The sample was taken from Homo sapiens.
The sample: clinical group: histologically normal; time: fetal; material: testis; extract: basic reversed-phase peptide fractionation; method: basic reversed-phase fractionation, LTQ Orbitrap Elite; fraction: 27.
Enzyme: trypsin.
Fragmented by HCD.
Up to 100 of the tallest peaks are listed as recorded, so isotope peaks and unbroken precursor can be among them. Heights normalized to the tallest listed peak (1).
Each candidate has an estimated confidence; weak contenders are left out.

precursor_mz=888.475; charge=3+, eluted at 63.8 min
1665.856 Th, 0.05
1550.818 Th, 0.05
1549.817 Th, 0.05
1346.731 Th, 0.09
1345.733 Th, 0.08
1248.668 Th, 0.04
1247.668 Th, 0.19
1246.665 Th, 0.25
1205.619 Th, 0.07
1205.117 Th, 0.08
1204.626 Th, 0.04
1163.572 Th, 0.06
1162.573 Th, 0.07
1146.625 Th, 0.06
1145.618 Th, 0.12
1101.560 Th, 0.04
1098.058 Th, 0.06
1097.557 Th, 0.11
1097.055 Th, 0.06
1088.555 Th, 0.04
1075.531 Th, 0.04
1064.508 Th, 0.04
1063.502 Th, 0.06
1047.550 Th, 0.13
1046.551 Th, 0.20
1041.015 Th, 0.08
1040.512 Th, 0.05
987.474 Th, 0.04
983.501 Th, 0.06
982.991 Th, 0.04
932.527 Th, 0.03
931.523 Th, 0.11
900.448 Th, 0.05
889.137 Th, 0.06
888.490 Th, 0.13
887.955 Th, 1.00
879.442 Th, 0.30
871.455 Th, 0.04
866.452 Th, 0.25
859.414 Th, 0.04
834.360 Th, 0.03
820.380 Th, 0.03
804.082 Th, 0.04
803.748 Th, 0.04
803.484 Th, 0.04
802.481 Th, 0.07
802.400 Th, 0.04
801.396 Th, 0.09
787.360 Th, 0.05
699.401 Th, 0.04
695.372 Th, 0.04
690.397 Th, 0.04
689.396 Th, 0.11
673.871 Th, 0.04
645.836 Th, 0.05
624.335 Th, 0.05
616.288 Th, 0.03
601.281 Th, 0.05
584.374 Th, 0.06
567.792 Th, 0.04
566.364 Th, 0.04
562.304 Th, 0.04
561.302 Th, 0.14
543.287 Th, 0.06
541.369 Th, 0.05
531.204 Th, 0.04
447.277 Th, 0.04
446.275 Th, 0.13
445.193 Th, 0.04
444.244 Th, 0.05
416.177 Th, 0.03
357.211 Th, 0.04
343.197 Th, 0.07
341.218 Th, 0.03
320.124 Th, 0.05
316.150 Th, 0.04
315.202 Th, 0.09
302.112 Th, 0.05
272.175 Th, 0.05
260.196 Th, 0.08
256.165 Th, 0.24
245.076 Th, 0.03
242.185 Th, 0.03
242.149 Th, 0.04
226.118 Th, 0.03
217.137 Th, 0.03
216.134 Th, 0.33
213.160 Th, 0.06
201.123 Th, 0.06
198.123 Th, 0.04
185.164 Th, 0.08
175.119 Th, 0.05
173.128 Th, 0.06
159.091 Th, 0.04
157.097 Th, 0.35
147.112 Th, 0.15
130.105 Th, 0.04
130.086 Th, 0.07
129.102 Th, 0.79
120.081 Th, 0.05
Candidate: (+43.01)-IVSKIDGDKDGFVTVDELKDWIK
Conf.: 99%
Other contenders: none in contention
Modified residues: carbamylation on the N-terminus | Theoretical neutral mass: 2662.3854 Da | Matched intensity: 62% | Bonds covered: 19 of 22 | Species: Homo sapiens | Measured neutral mass: 2662.403 Da
Explained peaks:
ion	m/z
imm. F	120.081
a1	129.102
y1-NH3	130.086
a1 M+1	130.105
y1	147.112
b1	157.097
imm. W	159.091
internal VT-CO	173.128
internal SK-H2O	198.123
internal VT	201.123
internal SK	216.134
internal SK M+1	217.137
y2-H2O	242.185
internal DE	245.076
b2	256.165
y2	260.196
internal DW	302.112
a3	315.202
internal TVD	316.150
internal DGF	320.124
b3	343.197
internal KID	357.211
internal DGDK	416.177
internal SKID	444.244
internal TVDE	445.193
y3	446.275
y3 M+1	447.277
y4-H2O	543.287
y4	561.302
y4 M+1	562.304
b5-H2O	566.364
b5	584.374
y5	689.396
y5 M+1	690.397
b6	699.401
y6	802.481
y6 M+1	803.484
b8	871.455
y7	931.523
y7 M+1	932.527
y17^2	982.991
y17^2 M+1	983.501
y18^2	1040.512
y18^2 M+1	1041.015
y8	1046.551
y8 M+1	1047.550
y19^2	1097.055
y19^2 M+1	1097.557
y19^2 M+2	1098.058
y9	1145.618
y9 M+1	1146.625
y21^2	1204.626
y10	1246.665
y10 M+1	1247.668
y10 M+2	1248.668
y11	1345.733
y11 M+1	1346.731
y13	1549.817
y13 M+1	1550.818